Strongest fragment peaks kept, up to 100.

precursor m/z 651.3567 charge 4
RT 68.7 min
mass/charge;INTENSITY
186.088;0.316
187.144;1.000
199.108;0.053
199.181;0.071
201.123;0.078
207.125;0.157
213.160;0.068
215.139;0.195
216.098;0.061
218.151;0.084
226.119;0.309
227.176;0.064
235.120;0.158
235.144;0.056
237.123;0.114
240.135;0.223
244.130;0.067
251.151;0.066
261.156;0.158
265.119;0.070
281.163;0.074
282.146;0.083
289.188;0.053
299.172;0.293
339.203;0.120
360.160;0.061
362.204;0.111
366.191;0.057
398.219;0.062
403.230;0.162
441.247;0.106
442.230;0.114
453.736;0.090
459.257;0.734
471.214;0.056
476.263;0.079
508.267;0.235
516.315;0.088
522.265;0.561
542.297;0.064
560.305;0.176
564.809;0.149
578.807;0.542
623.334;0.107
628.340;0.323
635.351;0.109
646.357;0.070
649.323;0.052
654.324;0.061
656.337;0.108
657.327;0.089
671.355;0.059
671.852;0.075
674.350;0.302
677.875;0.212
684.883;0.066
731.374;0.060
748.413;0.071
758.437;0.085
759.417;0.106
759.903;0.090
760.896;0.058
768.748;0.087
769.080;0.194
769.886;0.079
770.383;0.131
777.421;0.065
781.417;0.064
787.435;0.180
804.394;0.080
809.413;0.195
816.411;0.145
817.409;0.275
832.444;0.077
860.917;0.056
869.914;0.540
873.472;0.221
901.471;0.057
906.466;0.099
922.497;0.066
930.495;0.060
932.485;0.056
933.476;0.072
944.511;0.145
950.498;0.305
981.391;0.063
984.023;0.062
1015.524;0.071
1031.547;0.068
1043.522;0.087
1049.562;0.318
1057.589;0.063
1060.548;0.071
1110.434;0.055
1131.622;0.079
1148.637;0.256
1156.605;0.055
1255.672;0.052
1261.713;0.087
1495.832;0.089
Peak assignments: [(261.156, "y2 +NK"), (362.204, "y3 +T"), (459.257, "y4 +P"), (560.305, "y5 +T"), (674.350, "y6 +N"), (787.435, "y7 +L"), (950.498, "y8 +Y"), (1049.562, "y9 +V"), (1148.637, "y10 +V"), (1261.713, "y11 +L"), (1495.832, "y13 +PH"), (748.413, "y13^2+"), (768.748, "y19^3+"), (186.088, "b2 +NA"), (299.172, "b3 +L"), (671.355, "b11^2+"), (777.421, "b13^2+ +LV"), (781.417, "b20^3+"), (244.130, "y2-17"), (441.247, "y4-18"), (442.230, "y4-17"), (542.297, "y5-18"), (656.337, "y6-18"), (657.327, "y6-17"), (932.485, "y8-18"), (933.476, "y8-17"), (1031.547, "y9-18"), (1131.622, "y10-17"), (832.444, "y14-18^2+"), (906.466, "y15-17^2+"), (281.163, "b3-18"), (282.146, "b3-17"), (339.203, "int. LPQ"), (398.219, "int. LHF"), (471.214, "int. HFW"), (476.263, "int. PQLH"), (623.334, "int. PQLHF"), (809.413, "int. PQLHFW"), (671.852, "b11^2+ isotope"), (769.080, "y19^3+ isotope")]
Best match: NALPQLHFWPHLVVYLNTPTNK
Confidence: 99%
Modifications: none
Chemical formula: C124H184N32O30
Share of listed intensity explained: 40%
Bonds covered: 13 of 21
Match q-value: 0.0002
Order not shown by the fragments: N1-A2, P4-W9, P10-H11, N21-K22

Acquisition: Digestion enzyme: trypsin. Spectra were acquired by HCD fragmentation.